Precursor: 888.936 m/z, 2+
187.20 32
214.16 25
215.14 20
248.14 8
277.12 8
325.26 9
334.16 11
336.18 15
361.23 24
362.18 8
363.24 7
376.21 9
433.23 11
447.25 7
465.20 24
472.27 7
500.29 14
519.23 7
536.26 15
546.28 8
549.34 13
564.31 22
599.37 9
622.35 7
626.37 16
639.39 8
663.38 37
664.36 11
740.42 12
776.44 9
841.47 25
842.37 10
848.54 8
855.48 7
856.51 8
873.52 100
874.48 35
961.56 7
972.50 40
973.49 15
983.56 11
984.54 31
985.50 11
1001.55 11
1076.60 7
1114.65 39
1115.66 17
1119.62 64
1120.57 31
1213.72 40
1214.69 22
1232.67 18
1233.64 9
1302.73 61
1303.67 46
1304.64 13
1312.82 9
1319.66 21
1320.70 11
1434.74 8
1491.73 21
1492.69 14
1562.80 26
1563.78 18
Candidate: MGM[Oxidation]EVVLQPINWDTK
Match confidence: toss-up
Also possible: M[Oxidation]GMEVVLQPINWDTK [toss-up]
Explained peaks (first sequence): 248.14 [y2], 336.18 [b3], 363.24 [y3], 447.25 [b4-H2O], 465.20 [b4], 536.26 [a5], 546.28 [b5-H2O], 549.34 [y4], 564.31 [b5], 663.38 [y5 or b6], 776.44 [y6 or b7], 855.48 [y7-H2O], 856.51 [y7-NH3], 873.52 [y7], 874.48 [y7 isotope], 983.56 [b9-H2O or y8-H2O], 984.54 [b9-NH3 or y8-NH3], 1001.55 [y8 or b9], 1114.65 [y9], 1115.66 [y9 isotope], 1213.72 [y10], 1214.69 [y10 isotope], 1312.82 [y11]

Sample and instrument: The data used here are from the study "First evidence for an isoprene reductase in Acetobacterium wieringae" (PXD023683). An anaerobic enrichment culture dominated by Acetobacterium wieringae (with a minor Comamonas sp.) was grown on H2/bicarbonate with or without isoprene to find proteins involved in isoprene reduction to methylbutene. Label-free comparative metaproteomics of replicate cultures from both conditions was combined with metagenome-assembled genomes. Sample details: organism: enrichment culture (Acetobacterium wieringae and Comamonas sp.); material: cells; medium: H2/bicarbonate minimal medium; treatment: no isoprene; time: 10 days. The enzyme used for digestion was trypsin. Precursors were fragmented using HCD; instrument: Orbitrap Fusion Lumos. Fragment m/z values are accurate only to about 0.5.